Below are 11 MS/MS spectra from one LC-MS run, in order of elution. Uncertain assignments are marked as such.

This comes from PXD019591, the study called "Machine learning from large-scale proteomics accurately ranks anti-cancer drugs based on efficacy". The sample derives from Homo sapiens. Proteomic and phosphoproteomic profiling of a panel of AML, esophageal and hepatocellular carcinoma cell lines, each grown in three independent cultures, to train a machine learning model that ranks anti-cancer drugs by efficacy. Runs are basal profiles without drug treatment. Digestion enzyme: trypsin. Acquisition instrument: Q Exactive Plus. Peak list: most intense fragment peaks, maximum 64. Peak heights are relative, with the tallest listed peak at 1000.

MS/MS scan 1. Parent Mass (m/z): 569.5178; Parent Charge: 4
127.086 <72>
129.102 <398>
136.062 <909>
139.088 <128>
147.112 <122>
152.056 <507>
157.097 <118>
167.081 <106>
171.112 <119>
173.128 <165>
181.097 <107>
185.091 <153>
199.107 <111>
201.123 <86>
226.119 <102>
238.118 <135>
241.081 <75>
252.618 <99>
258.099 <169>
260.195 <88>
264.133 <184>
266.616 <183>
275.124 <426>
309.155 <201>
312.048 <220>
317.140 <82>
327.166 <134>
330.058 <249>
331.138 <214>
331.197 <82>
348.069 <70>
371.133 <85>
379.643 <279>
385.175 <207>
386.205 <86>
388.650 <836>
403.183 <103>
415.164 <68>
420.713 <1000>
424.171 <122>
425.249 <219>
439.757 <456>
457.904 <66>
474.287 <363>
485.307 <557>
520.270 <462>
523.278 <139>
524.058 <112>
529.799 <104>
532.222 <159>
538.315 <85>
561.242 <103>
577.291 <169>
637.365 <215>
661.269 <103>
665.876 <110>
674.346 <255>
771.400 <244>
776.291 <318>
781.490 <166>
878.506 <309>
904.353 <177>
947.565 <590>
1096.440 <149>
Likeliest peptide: HHQEEDAGPTQPS(ph)PAKPQLK - firm
Calculated mass: 2274.0430 Da; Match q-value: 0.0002; Protein: INO80 complex subunit B (INO80B, Q9C086); Location: 51-70; Organism: Homo sapiens; Precursor neutral mass: 2274.042 Da
Interpreted peaks:
| m/z | ion |
|---|---|
| 388.650 | b_6(2+) |
| 947.565 | y_9-H3PO4 |
| 485.307 | y_4 |
| 275.124 | b_2 |
| 129.102 | y_1-H2O |
| 474.287 | y_9-H3PO4(2+) |
| 776.291 | b_6 |
| 379.643 | b_6-H2O(2+) |
| 425.249 | int AKPQ |
| 637.365 | y_12-H3PO4(2+) |
| 331.138 | b_5(2+) |
| 385.175 | b_3-H2O |
| 309.155 | int PTQ-H2O |
| 266.616 | b_4(2+) |
| 904.353 | b_8 |
| 258.099 | b_4-NH3(2+) |
| 781.490 | y_7 |
| 532.222 | b_4 |
| 523.278 | y_9(2+) |
| 327.166 | int PTQ |
| 424.171 | b_7(2+) |
| 147.112 | y_1 |
| 171.112 | int PT-CO |
| 199.107 | int PT |
| 665.876 | y_13-H3PO4(2+) |
| 181.097 | int PT-H2O |
| 561.242 | int PS(ph)PAK |
| 403.183 | b_3 |
| 661.269 | b_5 |
| 226.119 | int QP |
| 260.195 | y_2 |
| 538.315 | y_10-H3PO4(2+) |
| 415.164 | b_7-H2O(2+) |
| 457.904 | y_12(3+) |

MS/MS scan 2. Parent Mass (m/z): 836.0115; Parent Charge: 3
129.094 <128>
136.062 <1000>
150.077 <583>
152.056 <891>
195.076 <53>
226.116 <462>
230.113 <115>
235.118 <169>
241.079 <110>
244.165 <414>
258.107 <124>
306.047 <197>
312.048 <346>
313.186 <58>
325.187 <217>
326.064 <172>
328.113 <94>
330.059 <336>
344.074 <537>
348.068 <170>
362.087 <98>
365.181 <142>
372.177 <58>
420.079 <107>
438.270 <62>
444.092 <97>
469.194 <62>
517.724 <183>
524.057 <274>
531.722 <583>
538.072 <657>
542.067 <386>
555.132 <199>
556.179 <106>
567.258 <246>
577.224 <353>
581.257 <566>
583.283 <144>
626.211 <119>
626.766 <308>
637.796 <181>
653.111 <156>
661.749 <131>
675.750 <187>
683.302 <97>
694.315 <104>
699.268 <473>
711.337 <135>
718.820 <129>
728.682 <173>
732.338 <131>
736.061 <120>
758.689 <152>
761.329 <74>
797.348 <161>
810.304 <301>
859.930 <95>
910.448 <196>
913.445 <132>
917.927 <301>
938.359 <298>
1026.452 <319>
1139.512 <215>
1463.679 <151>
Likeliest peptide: QESC(cam)S(ph)PHHPQVLAQQGSGSS(ph)PK - fair or QESC(cam)S(ph)PHHPQVLAQQGS(ph)GSSPK - speculative
Precursor neutral mass: 2505.013 Da
Interpreted peaks (first sequence):
| m/z | ion |
|---|---|
| 699.268 | y_7 |
| 244.165 | y_2 |
| 917.927 | y_17(2+) |
| 810.304 | y_8-NH3 |
| 938.359 | y_9-NH3 |
| 325.187 | int PQV |
| 1139.512 | y_11 |
| 675.750 | b_11-NH3(2+) |
| 1463.679 | y_14 |
| 365.181 | y_8-H3PO4(2+) |
| 732.338 | y_14(2+) |
| 258.107 | b_2 |
| 626.211 | b_10-NH3(2+) |
| 230.113 | a_2 |
| 241.079 | b_2-NH3 |
| 328.113 | b_3-NH3 |
| 469.194 | y_9-H2O(2+) |
| 438.270 | int PQVL |
| 313.186 | y_3-H3PO4 |
| 372.177 | int PHH |

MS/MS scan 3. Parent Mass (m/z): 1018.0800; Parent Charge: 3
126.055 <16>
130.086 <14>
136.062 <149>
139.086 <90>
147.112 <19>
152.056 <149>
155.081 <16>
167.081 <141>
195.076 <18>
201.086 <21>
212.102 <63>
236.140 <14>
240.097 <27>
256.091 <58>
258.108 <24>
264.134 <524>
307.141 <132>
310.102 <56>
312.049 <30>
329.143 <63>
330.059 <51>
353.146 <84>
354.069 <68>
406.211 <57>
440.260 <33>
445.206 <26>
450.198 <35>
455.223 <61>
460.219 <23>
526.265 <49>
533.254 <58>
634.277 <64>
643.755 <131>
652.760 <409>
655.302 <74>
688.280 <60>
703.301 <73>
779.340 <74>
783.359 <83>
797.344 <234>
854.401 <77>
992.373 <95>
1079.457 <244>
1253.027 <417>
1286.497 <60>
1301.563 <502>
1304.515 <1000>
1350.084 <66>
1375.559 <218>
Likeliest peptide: ADS(ph)PPPSYPTQQAEQAPNTC(cam)EC(cam)HVC(cam)K - good
Calculated mass: 3051.2198 Da; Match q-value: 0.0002; Protein: Protein FAM193A (FAM193A, P78312); Location: 391-416; Organism: Homo sapiens; Precursor neutral mass: 3051.218 Da
Interpreted peaks:
| m/z | ion |
|---|---|
| 1304.515 | y_10 |
| 1301.563 | y_22(2+) |
| 1253.027 | y_21(2+) |
| 652.760 | y_10(2+) |
| 1079.457 | y_18(2+) |
| 797.344 | b_8-H3PO4 |
| 1375.559 | y_11 |
| 307.141 | y_2 |
| 643.755 | y_10-H2O(2+) |
| 992.373 | b_9 |
| 353.146 | b_4-H3PO4 |
| 655.302 | int PTQQAE |
| 703.301 | y_5 |
| 354.069 | b_3 |
| 1350.084 | y_23(2+) |
| 634.277 | b_7-H3PO4 |
| 329.143 | int QAE |
| 212.102 | int PN |
| 455.223 | int PTQQ |
| 688.280 | y_11(2+) |
| 1286.497 | y_10-H2O |
| 256.091 | b_3-H3PO4 |
| 406.211 | y_3 |
| 450.198 | b_5-H3PO4 |
| 240.097 | int EQ-H2O |
| 445.206 | int PPSY |
| 258.108 | int EQ |
| 201.086 | int AE |
| 147.112 | y_1 |
| 130.086 | y_1-NH3 |

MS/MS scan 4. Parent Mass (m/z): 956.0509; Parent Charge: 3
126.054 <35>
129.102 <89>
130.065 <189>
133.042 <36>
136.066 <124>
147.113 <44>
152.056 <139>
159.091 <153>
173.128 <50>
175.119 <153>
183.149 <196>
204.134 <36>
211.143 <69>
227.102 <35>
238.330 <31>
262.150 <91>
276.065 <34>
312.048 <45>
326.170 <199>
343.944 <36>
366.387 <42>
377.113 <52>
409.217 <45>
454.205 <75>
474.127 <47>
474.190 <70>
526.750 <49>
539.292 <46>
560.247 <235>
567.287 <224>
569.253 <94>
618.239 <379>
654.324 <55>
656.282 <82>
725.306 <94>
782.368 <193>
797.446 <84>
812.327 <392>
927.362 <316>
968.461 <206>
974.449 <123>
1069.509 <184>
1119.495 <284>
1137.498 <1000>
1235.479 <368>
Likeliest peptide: TQSHISQWTADC(cam)SEPLDSS(ph)C(cam)SFSR - good or TQSHISQWTADC(cam)SEPLDS(ph)SC(cam)SFSR - speculative
Calculated mass: 2865.1371 Da; Protein: CBP80/20-dependent translation initiation factor (CTIF, O43310); Location: 54-77; Organism: Homo sapiens; Precursor neutral mass: 2865.131 Da
Interpreted peaks (first sequence):
| m/z | ion |
|---|---|
| 1137.498 | y_10-H3PO4 |
| 812.327 | y_7-H3PO4 |
| 618.239 | y_10(2+) |
| 1235.479 | y_10 |
| 927.362 | y_8-H3PO4 |
| 567.287 | b_5 |
| 968.461 | b_8 |
| 326.170 | int PLD |
| 183.149 | int PL-CO |
| 782.368 | b_7 |
| 1069.509 | b_9 |
| 159.091 | imm. W |
| 175.119 | y_1 |
| 569.253 | y_10-H3PO4(2+) |
| 725.306 | y_6-H3PO4 |
| 262.150 | y_2 |
| 656.282 | y_5 |
| 454.205 | b_4 |
| 211.143 | int PL |
| 654.324 | b_6 |
| 377.113 | int C(cam)SE |
| 526.750 | b_9-NH3(2+) |
| 539.292 | a_5 |
| 409.217 | y_3 |
| 133.042 | imm. C(cam) |
| 227.102 | int EP |
| 276.065 | int DC(cam) |

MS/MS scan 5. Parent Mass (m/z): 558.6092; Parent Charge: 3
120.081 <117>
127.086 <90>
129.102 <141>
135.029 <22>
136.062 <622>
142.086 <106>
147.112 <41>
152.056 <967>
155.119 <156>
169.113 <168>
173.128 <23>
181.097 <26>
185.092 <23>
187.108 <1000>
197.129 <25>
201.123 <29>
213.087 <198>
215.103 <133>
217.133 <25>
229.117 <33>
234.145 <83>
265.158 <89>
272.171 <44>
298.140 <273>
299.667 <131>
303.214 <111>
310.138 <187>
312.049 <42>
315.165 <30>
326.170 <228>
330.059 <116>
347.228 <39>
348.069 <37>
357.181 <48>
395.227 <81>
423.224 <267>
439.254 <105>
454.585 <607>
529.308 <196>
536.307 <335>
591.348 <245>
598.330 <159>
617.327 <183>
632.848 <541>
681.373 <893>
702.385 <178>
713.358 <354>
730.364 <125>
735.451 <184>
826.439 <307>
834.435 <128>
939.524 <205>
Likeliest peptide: DVPPDILLDS(ph)PERK - firm
Calculated mass: 1672.8073 Da; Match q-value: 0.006; Protein: Nipped-B-like protein (NIPBL, Q6KC79); Location: 309-322; Organism: Homo sapiens; Precursor neutral mass: 1672.806 Da
Interpreted peaks:
| m/z | ion |
|---|---|
| 187.108 | a_2 |
| 681.373 | y_12-H3PO4(2+) |
| 632.848 | y_11-H3PO4(2+) |
| 713.358 | y_6-H3PO4 |
| 536.307 | int PPDIL |
| 826.439 | y_7-H3PO4 |
| 423.224 | int PPDI |
| 326.170 | int PDI |
| 939.524 | y_8-H3PO4 |
| 213.087 | int PD |
| 529.308 | y_4 |
| 310.138 | int PPD |
| 598.330 | y_5-H3PO4 |
| 129.102 | y_1-H2O |
| 215.103 | b_2 |
| 299.667 | y_5-H3PO4(2+) |
| 730.364 | y_12(2+) |
| 303.214 | y_2 |
| 439.254 | int PDIL |
| 265.158 | y_4(2+) |
| 357.181 | y_6-H3PO4(2+) |
| 147.112 | y_1 |
| 229.117 | int DI |
| 201.123 | int DI-CO |
| 197.129 | int VP |
| 185.092 | int PD-CO |

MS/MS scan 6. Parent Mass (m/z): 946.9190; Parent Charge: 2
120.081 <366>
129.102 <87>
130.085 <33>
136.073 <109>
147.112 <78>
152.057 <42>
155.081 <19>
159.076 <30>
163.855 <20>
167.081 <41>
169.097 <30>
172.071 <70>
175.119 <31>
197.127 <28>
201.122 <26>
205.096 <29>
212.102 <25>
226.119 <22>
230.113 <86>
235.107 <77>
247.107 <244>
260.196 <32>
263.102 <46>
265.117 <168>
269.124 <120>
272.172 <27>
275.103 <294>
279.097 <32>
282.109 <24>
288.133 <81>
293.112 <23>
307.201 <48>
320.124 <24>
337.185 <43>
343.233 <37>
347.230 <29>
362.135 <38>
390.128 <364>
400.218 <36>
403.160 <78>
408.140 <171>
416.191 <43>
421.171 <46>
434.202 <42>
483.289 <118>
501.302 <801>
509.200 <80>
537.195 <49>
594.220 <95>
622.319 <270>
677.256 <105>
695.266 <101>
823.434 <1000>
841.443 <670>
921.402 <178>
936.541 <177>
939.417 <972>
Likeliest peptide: EYDFGTQLPSSS(ph)PGSLK - fair or EYDFGTQLPSS(ph)SPGSLK - speculative or EYDFGTQLPS(ph)SSPGSLK - speculative
Protein: E3 ubiquitin-protein ligase RNF220 (RNF220, Q5VTB9); Location: 162-178; Organism: Homo sapiens; Precursor neutral mass: 1891.823 Da
Interpreted peaks (first sequence):
| m/z | ion |
|---|---|
| 939.417 | y_9 |
| 501.302 | y_5 |
| 841.443 | y_9-H3PO4 |
| 120.081 | imm. F |
| 390.128 | b_3-H2O |
| 275.103 | b_2-H2O |
| 921.402 | y_9-H2O |
| 408.140 | b_3 |
| 265.117 | a_2 |
| 483.289 | y_5-H2O |
| 136.073 | imm. Y |
| 695.266 | b_6-H2O |
| 594.220 | b_5-H2O |
| 129.102 | y_1-H2O |
| 230.113 | int TQ |
| 147.112 | y_1 |
| 235.107 | int DF-CO |
| 537.195 | b_4-H2O |
| 263.102 | int DF |
| 421.171 | int DFGT |
| 434.202 | int FGTQ |
| 400.218 | int GTQL |
| 130.085 | y_1-NH3 |
| 279.097 | int YD |
| 260.196 | y_2 |
| 159.076 | int GT |
| 205.096 | int FG |
| 347.230 | y_3 |
| 201.122 | int SL |
| 212.102 | int TQ-H2O |
| 320.124 | int DFG |
| 293.112 | b_2 |
| 155.081 | int PG |

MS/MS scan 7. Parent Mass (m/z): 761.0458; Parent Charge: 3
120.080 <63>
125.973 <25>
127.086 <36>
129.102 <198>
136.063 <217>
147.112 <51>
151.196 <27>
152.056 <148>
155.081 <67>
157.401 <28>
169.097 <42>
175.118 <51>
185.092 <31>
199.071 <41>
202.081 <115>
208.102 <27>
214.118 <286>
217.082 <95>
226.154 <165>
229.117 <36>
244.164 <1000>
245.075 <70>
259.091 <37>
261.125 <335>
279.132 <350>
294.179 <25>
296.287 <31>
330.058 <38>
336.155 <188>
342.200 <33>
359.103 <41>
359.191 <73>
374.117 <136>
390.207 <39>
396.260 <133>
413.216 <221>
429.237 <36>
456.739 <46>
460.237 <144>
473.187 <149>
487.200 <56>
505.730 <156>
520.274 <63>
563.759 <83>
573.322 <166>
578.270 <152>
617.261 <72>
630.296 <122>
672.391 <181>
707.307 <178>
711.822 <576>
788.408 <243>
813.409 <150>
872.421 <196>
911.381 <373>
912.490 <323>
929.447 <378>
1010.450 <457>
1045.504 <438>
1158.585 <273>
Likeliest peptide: KVS(ph)VSESNVLLDEEVLTDPK - tentative or KVSVS(ph)ESNVLLDEEVLTDPK - speculative or KVSVSES(ph)NVLLDEEVLTDPK - speculative
Protein: Neurofibromin (NF1, P21359); Location: 2595-2614; Organism: Homo sapiens; Precursor neutral mass: 2280.116 Da
Interpreted peaks (first sequence):
| m/z | ion |
|---|---|
| 244.164 | y_2 |
| 1010.450 | b_9 |
| 1045.504 | y_9 |
| 911.381 | b_8 |
| 214.118 | int NV |
| 1158.585 | y_10 |
| 129.102 | y_1-H2O |
| 672.391 | y_6 |
| 573.322 | y_5 |
| 226.154 | y_2-H2O |
| 505.730 | b_9(2+) |
| 813.409 | b_8-H3PO4 |
| 473.187 | int DEEV |
| 460.237 | y_4 |
| 374.117 | int DEE |
| 396.260 | b_4-H3PO4 |
| 202.081 | int SN |
| 217.082 | int SE |
| 359.191 | y_3 |
| 245.075 | int DE |
| 487.200 | int LDEE |
| 147.112 | y_1 |
| 456.739 | b_9-H3PO4(2+) |
| 199.071 | int SE-H2O |
| 259.091 | int EE |
| 229.117 | int LD |
| 342.200 | int LLD |

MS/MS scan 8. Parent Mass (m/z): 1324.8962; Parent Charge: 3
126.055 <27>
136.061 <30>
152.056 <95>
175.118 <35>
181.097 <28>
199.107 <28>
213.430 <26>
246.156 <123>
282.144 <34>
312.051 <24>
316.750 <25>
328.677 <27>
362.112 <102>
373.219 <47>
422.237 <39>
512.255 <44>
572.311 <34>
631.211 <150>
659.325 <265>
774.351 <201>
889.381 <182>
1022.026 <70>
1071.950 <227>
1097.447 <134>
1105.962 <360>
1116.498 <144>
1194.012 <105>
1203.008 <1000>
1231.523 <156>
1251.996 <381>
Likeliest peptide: AGPTLTDENGDDLGLPPS(ph)PGDTSYYQDQVDDFHEAR - fair
Precursor neutral mass: 3971.667 Da
Interpreted peaks:
| m/z | ion |
|---|---|
| 659.325 | y_5 |
| 1071.950 | y_18(2+) |
| 774.351 | y_6 |
| 889.381 | y_7 |
| 1231.523 | y_10 |
| 631.211 | int PPS(ph)PGD |
| 1116.498 | y_9 |
| 246.156 | y_2 |
| 362.112 | int PPS(ph) |
| 512.255 | y_4 |
| 422.237 | b_5-H2O |
| 175.118 | y_1 |

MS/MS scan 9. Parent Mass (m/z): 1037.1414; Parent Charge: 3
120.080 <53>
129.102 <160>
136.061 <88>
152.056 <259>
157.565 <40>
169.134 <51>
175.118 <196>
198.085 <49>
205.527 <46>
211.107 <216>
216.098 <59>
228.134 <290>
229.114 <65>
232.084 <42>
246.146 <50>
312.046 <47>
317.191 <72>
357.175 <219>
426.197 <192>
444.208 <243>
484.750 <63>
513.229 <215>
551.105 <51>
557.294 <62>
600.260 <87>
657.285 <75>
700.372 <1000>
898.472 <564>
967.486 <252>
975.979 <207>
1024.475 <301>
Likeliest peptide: (ac)-SVQSSSGSLEGPPSWSQLSTS(ph)PTPGSAAAAR - good
Calculated mass: 3108.4037 Da; Protein: Serine/threonine-protein kinase tousled-like 1 (TLK1, Q9UKI8); Location: 2-32; Organism: Homo sapiens; Precursor neutral mass: 3108.402 Da
Interpreted peaks:
| m/z | ion |
|---|---|
| 700.372 | y_8 |
| 898.472 | y_10 |
| 228.134 | int VQ |
| 967.486 | y_11-H3PO4 |
| 444.208 | b_4 |
| 357.175 | b_3 |
| 211.107 | b_2-H2O |
| 513.229 | b_5-H2O |
| 975.979 | y_20-H3PO4(2+) |
| 175.118 | y_1 |
| 426.197 | b_4-H2O |
| 600.260 | b_6-H2O |
| 657.285 | b_7-H2O |
| 317.191 | y_3 |
| 229.114 | b_2 |
| 216.098 | int QS |
| 198.085 | int QS-H2O |

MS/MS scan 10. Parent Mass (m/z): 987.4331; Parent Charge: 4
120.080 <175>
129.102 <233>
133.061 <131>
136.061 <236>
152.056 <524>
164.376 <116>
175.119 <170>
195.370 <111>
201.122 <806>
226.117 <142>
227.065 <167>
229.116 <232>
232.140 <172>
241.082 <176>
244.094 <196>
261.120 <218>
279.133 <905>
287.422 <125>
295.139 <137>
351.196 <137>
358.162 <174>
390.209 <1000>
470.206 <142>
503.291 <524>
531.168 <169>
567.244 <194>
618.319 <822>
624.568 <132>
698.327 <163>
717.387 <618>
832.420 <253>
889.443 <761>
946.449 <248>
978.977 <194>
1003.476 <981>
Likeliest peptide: DLETGT(ph)VLFEIAKPC(cam)VSDQEEDEEEGGGDVDISAGR - tentative or DLETGTVLFEIAKPC(cam)VS(ph)DQEEDEEEGGGDVDISAGR - speculative or DLET(ph)GTVLFEIAKPC(cam)VSDQEEDEEEGGGDVDISAGR - speculative
Protein: Protein unc-119 homolog B (UNC119B, A6NIH7); Location: 103-138; Organism: Homo sapiens; Precursor neutral mass: 3945.703 Da
Interpreted peaks (first sequence):
| m/z | ion |
|---|---|
| 390.209 | y_4 |
| 1003.476 | y_11 |
| 618.319 | y_6 |
| 201.122 | a_2 |
| 889.443 | y_9 |
| 717.387 | y_7 |
| 503.291 | y_5 |
| 832.420 | y_8 |
| 946.449 | y_10 |
| 229.116 | b_2 |
| 244.094 | int DQ |
| 120.080 | imm. F |
| 358.162 | b_3 |
| 232.140 | y_2 |
| 175.119 | y_1 |
| 698.327 | b_7-H3PO4 |

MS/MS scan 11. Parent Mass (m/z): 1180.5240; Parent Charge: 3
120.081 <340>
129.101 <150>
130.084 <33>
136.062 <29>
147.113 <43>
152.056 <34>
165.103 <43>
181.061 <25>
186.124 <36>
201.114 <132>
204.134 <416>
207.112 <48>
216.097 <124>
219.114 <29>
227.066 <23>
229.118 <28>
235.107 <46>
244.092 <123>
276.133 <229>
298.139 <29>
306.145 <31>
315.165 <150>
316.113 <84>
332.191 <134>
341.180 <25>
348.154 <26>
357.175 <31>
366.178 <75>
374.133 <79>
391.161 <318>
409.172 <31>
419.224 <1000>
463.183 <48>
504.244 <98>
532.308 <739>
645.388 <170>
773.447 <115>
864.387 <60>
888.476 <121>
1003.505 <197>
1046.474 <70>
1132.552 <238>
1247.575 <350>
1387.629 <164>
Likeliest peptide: FQDLSEGSSISQLSFAEDIS(ph)ADEDDQILSQGK - fair or FQDLSEGSSISQLS(ph)FAEDISADEDDQILSQGK - speculative or FQDLSEGSS(ph)ISQLSFAEDISADEDDQILSQGK - speculative
Protein: Ribosomal RNA processing protein 1 homolog B (RRP1B, Q14684); Location: 331-362; Organism: Homo sapiens; Precursor neutral mass: 3538.550 Da
Interpreted peaks (first sequence):
| m/z | ion |
|---|---|
| 419.224 | y_4 |
| 532.308 | y_5 |
| 204.134 | y_2 |
| 1247.575 | y_11 |
| 120.081 | imm. F |
| 391.161 | b_3 |
| 1132.552 | y_10 |
| 276.133 | b_2 |
| 1003.505 | y_9 |
| 645.388 | y_6 |
| 1387.629 | y_13-H3PO4 |
| 129.101 | y_1-H2O |
| 315.165 | y_3-NH3 |
| 332.191 | y_3 |
| 201.114 | y_4-H2O(2+) |
| 216.097 | int SQ |
| 244.092 | int QD |
| 888.476 | y_8 |
| 773.447 | y_7 |
| 504.244 | b_4 |
| 316.113 | int AED |
| 374.133 | b_3-NH3 |
| 1046.474 | b_10-H2O |
| 463.183 | int FAED |
| 207.112 | int SF-CO |
| 235.107 | int SF |
| 147.113 | y_1 |
| 186.124 | y_2-H2O |
| 130.084 | y_1-NH3 |
| 306.145 | int SFA |
| 357.175 | int QDL |
| 219.114 | int FA |
| 229.118 | int DL |
| 348.154 | int FAE |